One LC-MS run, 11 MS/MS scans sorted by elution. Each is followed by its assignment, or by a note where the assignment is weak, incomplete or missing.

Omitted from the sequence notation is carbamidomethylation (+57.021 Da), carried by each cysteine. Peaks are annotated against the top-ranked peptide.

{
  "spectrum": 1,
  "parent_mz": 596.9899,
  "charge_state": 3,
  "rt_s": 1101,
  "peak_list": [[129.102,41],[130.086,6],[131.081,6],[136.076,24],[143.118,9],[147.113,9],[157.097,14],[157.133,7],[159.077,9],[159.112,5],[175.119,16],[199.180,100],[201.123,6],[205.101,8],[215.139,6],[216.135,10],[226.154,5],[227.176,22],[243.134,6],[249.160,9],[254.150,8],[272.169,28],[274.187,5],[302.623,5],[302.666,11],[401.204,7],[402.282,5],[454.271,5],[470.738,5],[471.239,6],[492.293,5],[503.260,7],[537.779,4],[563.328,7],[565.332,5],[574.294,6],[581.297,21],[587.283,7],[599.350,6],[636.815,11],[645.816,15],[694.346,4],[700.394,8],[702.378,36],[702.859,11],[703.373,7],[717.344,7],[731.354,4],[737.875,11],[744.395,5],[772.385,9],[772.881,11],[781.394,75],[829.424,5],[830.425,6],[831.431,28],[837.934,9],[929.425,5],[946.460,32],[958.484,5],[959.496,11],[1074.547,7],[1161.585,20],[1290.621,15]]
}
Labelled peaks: 129.102 = y1-18 | 130.086 = y1-17 | 131.081 = internal-SA-28 | 147.113 = y1 | 159.077 = internal-SA | 199.180 = a2 | 201.123 = internal-IS | 215.139 = internal-IE-28 | 216.135 = internal-SK | 227.176 = b2 | 243.134 = internal-IE | 401.204 = internal-SAIE | 402.282 = y3 | 537.779 = y9^2 | 581.297 = y10^2 | 636.815 = y11-18^2 | 645.816 = y11^2 | 737.875 = y13^2 | 772.385 = y14-18^2 | 772.881 = y14-17^2 | 781.394 = y14^2 | 829.424 = y15-17^2 | 831.431 = y7 | 837.934 = y15^2 | 929.425 = y8-17 | 946.460 = y8 | 1074.547 = y9 | 1161.585 = y10 | 1290.621 = y11
Interpretation: IISAIESKDEGNERVK with an M+1 precursor (very strong, 99%)
Modifications: none
Elemental formula: C75H130N22O28
Theoretical neutral mass: 1786.9425 Da
Bond coverage: 10 of 15
Organism: Echinococcus multilocularis

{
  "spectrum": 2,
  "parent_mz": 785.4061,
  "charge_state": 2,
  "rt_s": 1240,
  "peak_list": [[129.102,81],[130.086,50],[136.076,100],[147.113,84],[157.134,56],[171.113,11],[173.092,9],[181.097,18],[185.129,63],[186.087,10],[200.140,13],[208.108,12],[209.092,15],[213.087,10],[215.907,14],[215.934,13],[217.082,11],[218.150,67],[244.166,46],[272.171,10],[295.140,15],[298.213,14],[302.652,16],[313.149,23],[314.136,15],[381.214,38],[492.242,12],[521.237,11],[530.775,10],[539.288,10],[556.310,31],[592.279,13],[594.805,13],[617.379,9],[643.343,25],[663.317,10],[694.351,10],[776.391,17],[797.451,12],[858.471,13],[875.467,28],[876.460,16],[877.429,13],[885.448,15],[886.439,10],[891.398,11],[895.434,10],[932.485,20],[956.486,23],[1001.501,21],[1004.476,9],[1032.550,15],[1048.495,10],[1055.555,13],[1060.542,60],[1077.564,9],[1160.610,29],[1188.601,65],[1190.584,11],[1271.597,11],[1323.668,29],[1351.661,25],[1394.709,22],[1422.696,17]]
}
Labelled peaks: 129.102 = y1-18 | 130.086 = y1-17 | 136.076 = Imm-Y | 147.113 = y1 | 157.134 = a2 | 185.129 = b2 | 186.087 = internal-GQ | 200.140 = y2-18 | 218.150 = y2 | 298.213 = b3 | 381.214 = y3 | 492.242 = y4-17 | 530.775 = b9^2 | 594.805 = b10^2 | 617.379 = b5 | 694.351 = y6 | 776.391 = precursor-17^2 | 875.467 = b7 | 932.485 = b8 | 1032.550 = a9 | 1060.542 = b9 | 1160.610 = a10 | 1188.601 = b10 | 1271.597 = y10 | 1323.668 = a11 | 1351.661 = b11 | 1394.709 = a12 | 1422.696 = b12
Interpretation: ALIYREEGQQYAK with an M+1 precursor (very strong, 99%)
Modifications: none
Elemental formula: C70H109N19O22
Theoretical neutral mass: 1567.7995 Da
Bond coverage: 9 of 12
Organism: Echinococcus multilocularis

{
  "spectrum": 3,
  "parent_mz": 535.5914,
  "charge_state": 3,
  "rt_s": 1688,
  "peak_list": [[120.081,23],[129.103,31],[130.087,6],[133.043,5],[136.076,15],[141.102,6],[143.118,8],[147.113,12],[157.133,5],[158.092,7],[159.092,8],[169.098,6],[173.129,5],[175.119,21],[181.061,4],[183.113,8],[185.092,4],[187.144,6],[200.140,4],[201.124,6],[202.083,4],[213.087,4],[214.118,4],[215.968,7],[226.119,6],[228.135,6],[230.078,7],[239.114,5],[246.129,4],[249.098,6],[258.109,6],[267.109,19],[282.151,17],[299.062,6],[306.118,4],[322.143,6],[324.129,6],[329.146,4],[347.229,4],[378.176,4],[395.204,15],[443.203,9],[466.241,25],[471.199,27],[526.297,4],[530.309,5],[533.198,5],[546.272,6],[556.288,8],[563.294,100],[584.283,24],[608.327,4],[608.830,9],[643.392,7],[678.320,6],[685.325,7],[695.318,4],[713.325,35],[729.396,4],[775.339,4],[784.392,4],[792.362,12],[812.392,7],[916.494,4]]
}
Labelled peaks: 120.081 = Imm-F | 136.076 = Imm-Y | 141.102 = internal-PA-28 | 158.092 = y1-17 | 169.098 = internal-PA | 175.119 = y1 | 185.092 = internal-DP-28 | 202.083 = internal-ND-28 | 213.087 = internal-DP | 214.118 = internal-VN | 226.119 = internal-PAG | 230.078 = internal-ND | 239.114 = a2 | 249.098 = b2-18 | 267.109 = b2 | 282.151 = y5^2 | 306.118 = b3-18 | 324.129 = b3 | 329.146 = internal-VND | 378.176 = y3-17 | 395.204 = y3 | 443.203 = a4 | 466.241 = y4 | 471.199 = b4 | 546.272 = y5-17 | 556.288 = a5 | 563.294 = y5 | 584.283 = b5 | 678.320 = y6 | 695.318 = b6-18 | 713.325 = b6 | 775.339 = y7-17 | 792.362 = y7 | 812.392 = b7
Interpretation: HEGFLEVNDPAGYR with an M+1 precursor (very strong, 99%)
Modifications: none
Elemental formula: C71H102N20O23
Theoretical neutral mass: 1602.7427 Da
Bond coverage: 11 of 13
Organism: Echinococcus multilocularis

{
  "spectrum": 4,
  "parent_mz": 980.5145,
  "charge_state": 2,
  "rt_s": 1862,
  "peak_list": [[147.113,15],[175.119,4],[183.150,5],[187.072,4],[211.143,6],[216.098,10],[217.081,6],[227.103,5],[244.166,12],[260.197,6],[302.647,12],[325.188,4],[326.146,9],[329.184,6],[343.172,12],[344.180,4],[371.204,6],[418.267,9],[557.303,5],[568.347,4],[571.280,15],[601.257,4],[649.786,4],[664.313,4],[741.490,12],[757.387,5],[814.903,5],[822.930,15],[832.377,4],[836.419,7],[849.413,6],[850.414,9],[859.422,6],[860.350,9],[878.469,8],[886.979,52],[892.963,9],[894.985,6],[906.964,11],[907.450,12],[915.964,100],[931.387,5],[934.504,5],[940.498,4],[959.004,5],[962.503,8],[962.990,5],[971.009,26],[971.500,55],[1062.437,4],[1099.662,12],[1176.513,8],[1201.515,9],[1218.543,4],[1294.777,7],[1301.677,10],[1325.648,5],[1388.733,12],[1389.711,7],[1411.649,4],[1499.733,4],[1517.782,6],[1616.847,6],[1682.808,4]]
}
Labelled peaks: 147.113 = y1 | 183.150 = internal-PL-28 | 187.072 = b2 | 211.143 = internal-PL | 260.197 = y2 | 326.146 = b3-17 | 343.172 = b3 | 371.204 = internal-N(deam)RV | 418.267 = y4 | 571.280 = b5 | 601.257 = b10-17^2 | 649.786 = b11-17^2 | 741.490 = y7 | 814.903 = b14^2 | 850.414 = b15^2 | 860.350 = b7 | 878.469 = y15-17^2 | 886.979 = y15^2 | 906.964 = b16^2 | 931.387 = b8 | 971.009 = precursor-18^2 | 971.500 = precursor-17^2 | 1062.437 = b9 | 1099.662 = y10 | 1201.515 = b10-17 | 1218.543 = b10 | 1388.733 = y12 | 1411.649 = b12-17 | 1517.782 = y13 | 1616.847 = y14 | 1682.808 = b15-17
Interpretation: AN(deam)RVECEAMRPLISAIK with an M+1 precursor (strong, 90%)
Modifications: deamidation on N2
Elemental formula: C82H143N25O26S2
Theoretical neutral mass: 1958.0078 Da
Bond coverage: 12 of 16
Organism: Echinococcus multilocularis

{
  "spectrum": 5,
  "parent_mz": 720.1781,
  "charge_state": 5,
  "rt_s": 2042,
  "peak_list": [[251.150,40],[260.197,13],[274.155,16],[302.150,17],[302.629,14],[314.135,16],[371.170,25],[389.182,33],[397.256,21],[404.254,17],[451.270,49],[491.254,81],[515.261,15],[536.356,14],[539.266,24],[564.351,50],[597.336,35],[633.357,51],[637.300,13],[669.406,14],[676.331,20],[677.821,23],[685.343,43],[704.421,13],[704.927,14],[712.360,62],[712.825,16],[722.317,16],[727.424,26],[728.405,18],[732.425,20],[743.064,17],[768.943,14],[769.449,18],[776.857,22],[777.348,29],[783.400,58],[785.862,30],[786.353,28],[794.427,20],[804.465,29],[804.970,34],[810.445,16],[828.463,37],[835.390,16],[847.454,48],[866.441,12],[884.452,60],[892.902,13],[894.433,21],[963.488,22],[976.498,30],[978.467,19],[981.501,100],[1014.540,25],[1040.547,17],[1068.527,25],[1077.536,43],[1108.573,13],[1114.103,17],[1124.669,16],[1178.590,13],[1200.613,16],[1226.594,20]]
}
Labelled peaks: 251.150 = internal-IH | 260.197 = y2 | 302.150 = internal-PGF | 314.135 = internal-TPD | 389.182 = internal-PGFS | 397.256 = y3 | 451.270 = b4 | 491.254 = y9^2 | 515.261 = internal-HLYT | 536.356 = a5 | 564.351 = b5 | 597.336 = y5 | 676.331 = y13-18^2 | 685.343 = y13^2 | 712.360 = y6 | 783.400 = y7 | 810.445 = b7-18 | 828.463 = b7 | 866.441 = y8-18 | 884.452 = y8 | 963.488 = y9-18 | 981.501 = y9 | 1014.540 = b18^2 | 1040.547 = b9 | 1068.527 = y10 | 1226.594 = b11
Interpretation: SLIHLYTPDGEKYKPTIAPTPGFSPTADAEHLK with an M+2 precursor (very strong, 99%)
Modifications: none
Elemental formula: C165H252N40O50
Theoretical neutral mass: 3593.8406 Da
Bond coverage: 15 of 32
Organism: Echinococcus multilocularis

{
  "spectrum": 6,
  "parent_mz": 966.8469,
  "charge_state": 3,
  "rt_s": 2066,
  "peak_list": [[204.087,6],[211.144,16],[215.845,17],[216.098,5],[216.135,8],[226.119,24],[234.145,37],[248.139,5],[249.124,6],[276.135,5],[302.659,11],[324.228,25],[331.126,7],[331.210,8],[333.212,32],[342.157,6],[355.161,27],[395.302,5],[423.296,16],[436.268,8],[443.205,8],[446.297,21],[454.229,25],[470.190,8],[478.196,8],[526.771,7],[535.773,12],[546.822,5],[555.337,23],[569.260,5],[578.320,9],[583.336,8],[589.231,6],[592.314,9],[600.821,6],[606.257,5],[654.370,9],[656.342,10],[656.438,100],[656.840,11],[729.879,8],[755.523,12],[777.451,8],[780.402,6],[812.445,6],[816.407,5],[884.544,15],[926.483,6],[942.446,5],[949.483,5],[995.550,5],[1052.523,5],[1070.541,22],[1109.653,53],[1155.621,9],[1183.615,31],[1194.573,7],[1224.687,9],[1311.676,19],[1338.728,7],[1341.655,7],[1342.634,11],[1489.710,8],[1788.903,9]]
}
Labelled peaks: 211.144 = internal-PI | 216.098 = internal-TN | 216.135 = y2-18 | 226.119 = internal-PQ | 234.145 = y2 | 248.139 = internal-QF-28 | 249.124 = internal-FT | 276.135 = internal-QF | 324.228 = internal-PII | 331.126 = internal-TND | 333.212 = y3 | 342.157 = internal-GHF | 355.161 = internal-PQE | 423.296 = internal-VPII | 436.268 = b4 | 446.297 = y4 | 454.229 = internal-PQEV | 470.190 = internal-DPQE | 478.196 = internal-FTND | 526.771 = b12-18^2 | 535.773 = b12^2 | 546.822 = y10-17^2 | 555.337 = y10^2 | 583.336 = b5 | 592.314 = b13^2 | 654.370 = b6 | 656.342 = b14^2 | 656.438 = y6 | 656.840 = b14^2 isotope | 729.879 = b15^2 | 780.402 = b16^2 | 812.445 = b8 | 884.544 = y8 | 926.483 = b10 | 1052.523 = b12-18 | 1070.541 = b12 | 1109.653 = y10 | 1155.621 = a13 | 1183.615 = b13 | 1224.687 = y11 | 1311.676 = b14 | 1338.728 = y12
Interpretation: KLGHFATGGGSGIQFTNDPQEVPIIVSK with an M+1 precursor (very strong, 99%)
Modifications: none
Elemental formula: C130H205N35O40
Theoretical neutral mass: 2896.5083 Da
Bond coverage: 17 of 27
Organism: Echinococcus multilocularis

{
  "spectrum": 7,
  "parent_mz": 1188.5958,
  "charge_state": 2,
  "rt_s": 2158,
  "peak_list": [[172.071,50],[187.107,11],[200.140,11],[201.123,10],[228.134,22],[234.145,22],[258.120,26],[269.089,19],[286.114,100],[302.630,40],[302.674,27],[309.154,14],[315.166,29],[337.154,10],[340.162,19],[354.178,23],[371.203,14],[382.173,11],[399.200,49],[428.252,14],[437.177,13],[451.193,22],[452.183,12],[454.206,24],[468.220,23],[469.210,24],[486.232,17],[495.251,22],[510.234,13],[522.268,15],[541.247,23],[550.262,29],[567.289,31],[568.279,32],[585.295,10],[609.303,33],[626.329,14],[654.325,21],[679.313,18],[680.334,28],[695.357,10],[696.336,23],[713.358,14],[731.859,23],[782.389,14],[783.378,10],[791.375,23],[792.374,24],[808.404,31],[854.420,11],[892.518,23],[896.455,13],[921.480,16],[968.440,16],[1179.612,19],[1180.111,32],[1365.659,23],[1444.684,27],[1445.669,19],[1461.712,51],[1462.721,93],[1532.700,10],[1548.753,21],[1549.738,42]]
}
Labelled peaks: 172.071 = b2 | 187.107 = internal-SV | 200.140 = internal-NI-28 | 201.123 = internal-IS | 228.134 = internal-NI | 234.145 = y2 | 258.120 = a3 | 269.089 = b3-17 | 286.114 = b3 | 315.166 = internal-NIS | 371.203 = a4 | 382.173 = b4-17 | 399.200 = b4 | 428.252 = internal-ISVQ | 468.220 = b5-18 | 469.210 = b5-17 | 486.232 = b5 | 495.251 = y5 | 567.289 = b6-18 | 568.279 = b6-17 | 585.295 = b6 | 609.303 = y6 | 680.334 = y7 | 695.357 = b7-18 | 696.336 = b7-17 | 713.358 = b7 | 731.859 = y14^2 | 791.375 = y8-17 | 792.374 = y8-17 isotope | 808.404 = y8 | 896.455 = b9-17 | 921.480 = y9 | 1365.659 = y13 | 1444.684 = y14-18 | 1445.669 = y14-17 | 1462.721 = y14 | 1532.700 = y15-17 | 1549.738 = y15
Interpretation: NGNISVQISPPN(deam)TMIQANGGFSK with an M+1 precursor (moderate, 80%) / NGNISVQISPPNTMIQANGGFSK with an M+2 precursor (very weak, 5%)
Organism: Echinococcus multilocularis

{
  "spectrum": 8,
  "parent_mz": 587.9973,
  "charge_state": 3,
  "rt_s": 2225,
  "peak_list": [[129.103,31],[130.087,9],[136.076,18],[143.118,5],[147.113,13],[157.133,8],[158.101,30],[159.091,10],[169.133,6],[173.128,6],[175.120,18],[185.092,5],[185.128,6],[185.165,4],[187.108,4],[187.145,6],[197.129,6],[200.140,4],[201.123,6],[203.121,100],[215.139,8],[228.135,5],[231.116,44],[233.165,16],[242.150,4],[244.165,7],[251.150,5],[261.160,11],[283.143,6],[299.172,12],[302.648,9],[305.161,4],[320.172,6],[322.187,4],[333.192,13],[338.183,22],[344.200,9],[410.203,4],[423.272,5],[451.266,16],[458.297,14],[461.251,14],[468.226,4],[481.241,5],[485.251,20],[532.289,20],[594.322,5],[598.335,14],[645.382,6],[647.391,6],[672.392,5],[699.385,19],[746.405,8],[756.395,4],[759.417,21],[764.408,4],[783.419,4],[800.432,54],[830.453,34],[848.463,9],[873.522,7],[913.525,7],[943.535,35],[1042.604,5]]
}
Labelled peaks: 136.076 = Imm-Y | 173.128 = a2 | 175.120 = y1 | 201.123 = b2 | 305.161 = y2-17 | 320.172 = b3-18 | 322.187 = y2 | 338.183 = b3 | 423.272 = a4 | 451.266 = b4 | 468.226 = y3-17 | 485.251 = y3 | 598.335 = y4 | 647.391 = b6 | 699.385 = y5 | 800.432 = y6 | 830.453 = b8-18 | 848.463 = b8 | 913.525 = y7 | 943.535 = b9-18
Interpretation: ISHLPVNSITTIYFR with an M+1 precursor (very strong, 99%)
Modifications: none
Elemental formula: C82H129N21O22
Theoretical neutral mass: 1759.9621 Da
Bond coverage: 11 of 14
Organism: Echinococcus multilocularis

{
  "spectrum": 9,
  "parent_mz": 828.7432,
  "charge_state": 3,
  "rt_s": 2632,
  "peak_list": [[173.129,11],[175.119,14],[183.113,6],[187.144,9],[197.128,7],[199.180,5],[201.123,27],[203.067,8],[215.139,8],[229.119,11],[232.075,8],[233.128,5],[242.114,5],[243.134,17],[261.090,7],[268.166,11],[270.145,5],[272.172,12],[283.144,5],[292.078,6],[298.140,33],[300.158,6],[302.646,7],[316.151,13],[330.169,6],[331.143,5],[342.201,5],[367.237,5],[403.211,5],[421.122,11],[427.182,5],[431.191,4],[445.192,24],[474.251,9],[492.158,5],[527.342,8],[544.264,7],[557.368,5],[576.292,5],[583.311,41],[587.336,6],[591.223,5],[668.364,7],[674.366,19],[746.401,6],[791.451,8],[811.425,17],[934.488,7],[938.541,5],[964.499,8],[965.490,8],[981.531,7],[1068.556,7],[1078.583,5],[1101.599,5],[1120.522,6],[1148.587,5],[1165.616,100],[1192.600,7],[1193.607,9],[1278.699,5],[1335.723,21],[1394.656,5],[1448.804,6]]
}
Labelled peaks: 173.129 = internal-SL-28 | 175.119 = y1 | 183.113 = internal-SL-18 | 201.123 = internal-SL | 203.067 = b2 | 215.139 = internal-LE-28 | 229.119 = internal-EV | 232.075 = internal-AC | 242.114 = internal-PSG | 243.134 = internal-LE | 261.090 = internal-ME | 268.166 = internal-GLP | 272.172 = y2 | 292.078 = internal-CM | 298.140 = b3-18 | 300.158 = internal-EVA | 316.151 = b3 | 330.169 = internal-SLE | 331.143 = internal-VAC | 342.201 = internal-LEV | 403.211 = y3 | 421.122 = internal-CME | 427.182 = b4-18 | 445.192 = b4 | 474.251 = y4 | 492.158 = internal-ACME | 544.264 = b5 | 583.311 = y11^2 | 587.336 = y5 | 668.364 = y13^2 | 674.366 = y6 | 811.425 = y7 | 964.499 = y9-17 | 981.531 = y9 | 1068.556 = y10 | 1148.587 = y11-17 | 1165.616 = y11 | 1278.699 = y12 | 1335.723 = y13 | 1448.804 = y14
Interpretation: DSLEVACMELGLPSGLHSIAMPR with an M+1 precursor (very strong, 99%)
Modifications: only the fixed ones
Elemental formula: C105H175N29O34S3
Theoretical neutral mass: 2482.2018 Da
Bond coverage: 17 of 22
Organism: Echinococcus multilocularis

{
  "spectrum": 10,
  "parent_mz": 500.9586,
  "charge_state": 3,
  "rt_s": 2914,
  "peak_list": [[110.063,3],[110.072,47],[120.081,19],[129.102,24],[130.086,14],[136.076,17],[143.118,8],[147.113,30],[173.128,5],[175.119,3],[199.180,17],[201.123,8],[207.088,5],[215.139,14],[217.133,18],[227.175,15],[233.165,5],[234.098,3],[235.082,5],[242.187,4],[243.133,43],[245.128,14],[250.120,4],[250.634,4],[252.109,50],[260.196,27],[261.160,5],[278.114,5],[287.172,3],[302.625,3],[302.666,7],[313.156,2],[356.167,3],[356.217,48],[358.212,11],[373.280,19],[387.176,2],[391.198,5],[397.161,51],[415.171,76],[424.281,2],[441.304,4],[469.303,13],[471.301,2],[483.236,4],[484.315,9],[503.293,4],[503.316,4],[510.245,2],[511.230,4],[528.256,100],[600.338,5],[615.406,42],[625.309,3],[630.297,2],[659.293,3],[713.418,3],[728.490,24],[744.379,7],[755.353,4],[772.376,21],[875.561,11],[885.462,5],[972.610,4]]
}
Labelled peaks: 110.072 = Imm-H | 120.081 = Imm-F | 129.102 = y1-18 | 130.086 = y1-17 | 136.076 = Imm-Y | 147.113 = y1 | 199.180 = internal-II-28 | 215.139 = internal-IE-28 | 217.133 = internal-PF-28 | 227.175 = internal-II | 233.165 = internal-FI-28 | 234.098 = b2-18 | 235.082 = b2-17 | 242.187 = y2-18 | 243.133 = internal-IE | 245.128 = internal-PF | 250.120 = internal-NY-28 | 252.109 = b2 | 260.196 = y2 | 261.160 = internal-FI | 278.114 = internal-NY | 313.156 = b5^2 | 356.217 = internal-IIE | 358.212 = internal-LPF | 373.280 = y3 | 387.176 = a3 | 391.198 = internal-NYL | 397.161 = b3-18 | 415.171 = b3 | 469.303 = internal-IIEL | 484.315 = y4-18 | 510.245 = b4-18 | 511.230 = b4-17 | 528.256 = b4 | 600.338 = internal-PFIIE | 615.406 = y5 | 625.309 = b5 | 713.418 = internal-PFIIEL | 728.490 = y6 | 744.379 = a6 | 755.353 = b6-17 | 772.376 = b6 | 875.561 = y7 | 885.462 = b7 | 972.610 = y8
Interpretation: HNYLPFIIELLK with an M+1 precursor (very strong, 99%)
Modifications: none
Elemental formula: C74H114N16O17
Theoretical neutral mass: 1498.8548 Da
Bond coverage: 9 of 11
Organism: Echinococcus multilocularis

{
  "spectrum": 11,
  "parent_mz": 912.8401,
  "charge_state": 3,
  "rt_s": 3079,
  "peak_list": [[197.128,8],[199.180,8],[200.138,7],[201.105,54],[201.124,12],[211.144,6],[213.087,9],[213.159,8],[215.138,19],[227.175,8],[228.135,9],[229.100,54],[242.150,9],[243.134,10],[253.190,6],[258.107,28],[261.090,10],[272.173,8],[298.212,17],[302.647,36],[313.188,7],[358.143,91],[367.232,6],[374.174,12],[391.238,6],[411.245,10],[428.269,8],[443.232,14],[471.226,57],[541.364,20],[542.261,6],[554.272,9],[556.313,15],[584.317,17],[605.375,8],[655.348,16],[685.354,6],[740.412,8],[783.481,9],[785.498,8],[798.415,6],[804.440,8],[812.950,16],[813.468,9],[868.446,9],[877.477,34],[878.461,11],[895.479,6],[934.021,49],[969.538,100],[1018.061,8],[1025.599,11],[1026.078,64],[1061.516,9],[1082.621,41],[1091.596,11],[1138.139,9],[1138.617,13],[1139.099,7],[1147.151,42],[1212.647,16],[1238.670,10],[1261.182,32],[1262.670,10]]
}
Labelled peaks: 197.128 = b2-18 | 199.180 = internal-LL-28 | 201.105 = internal-PM-28 | 211.144 = internal-LP | 215.138 = b2 | 227.175 = internal-LL | 229.100 = internal-PM | 242.150 = internal-QI | 243.134 = internal-EL | 258.107 = internal-EQ | 261.090 = internal-ME | 298.212 = internal-LLA | 358.143 = internal-PME | 374.174 = internal-MEL | 411.245 = y3-17 | 428.269 = y3 | 443.232 = b4 | 471.226 = internal-PMEL | 541.364 = y4 | 554.272 = b5-18 | 655.348 = internal-PMELLA | 685.354 = b6 | 740.412 = y12-17^2 | 783.481 = y6 | 804.440 = y13-17^2 | 812.950 = y13^2 | 877.477 = y14^2 | 934.021 = y15^2 | 969.538 = y16^2 | 1025.599 = y8 | 1026.078 = y17^2 | 1082.621 = y18^2 | 1138.139 = y19-18^2 | 1138.617 = y19-17^2 | 1147.151 = y19^2 | 1212.647 = y20^2 | 1238.670 = y10-17 | 1261.182 = y21^2
Interpretation: LTPMELLALEQQITELELELPRR with an M+1 precursor (very strong, 99%)
Modifications: none
Elemental formula: C121H207N31O38S
Theoretical neutral mass: 2734.4939 Da
Bond coverage: 13 of 22
Organism: Echinococcus multilocularis

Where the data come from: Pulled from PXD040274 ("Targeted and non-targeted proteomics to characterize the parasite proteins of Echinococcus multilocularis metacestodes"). The origin of the sample is Echinococcus multilocularis. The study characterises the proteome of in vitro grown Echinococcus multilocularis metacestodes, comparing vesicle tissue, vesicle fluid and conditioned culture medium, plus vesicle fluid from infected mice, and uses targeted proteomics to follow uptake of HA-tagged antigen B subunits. Vesicle tissue lysed in 8 M urea, reduced, alkylated, short SDS-PAGE, lane cut into five slices, in-gel trypsin digestion; nanoLC C18 40-min gradient on Q Exactive, data-dependent top-10 label-free acquisition. Recorded for this sample: material: metacestode vesicle tissue; method: nanoLC C18, Q Exactive, data-dependent label-free. Proteins were subjected to digestion with trypsin. How were the ions fragmented? By HCD.